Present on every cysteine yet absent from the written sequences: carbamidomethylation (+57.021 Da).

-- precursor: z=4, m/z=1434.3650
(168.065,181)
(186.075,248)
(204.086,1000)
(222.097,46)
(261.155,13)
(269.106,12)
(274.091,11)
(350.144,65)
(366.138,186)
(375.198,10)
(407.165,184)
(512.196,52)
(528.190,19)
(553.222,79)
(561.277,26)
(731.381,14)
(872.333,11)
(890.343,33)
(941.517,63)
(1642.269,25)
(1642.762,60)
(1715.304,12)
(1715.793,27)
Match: unknown
Observed mass: 5733.431 Da

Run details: Digestion protease: trypsin. Fragmentation technique: HCD.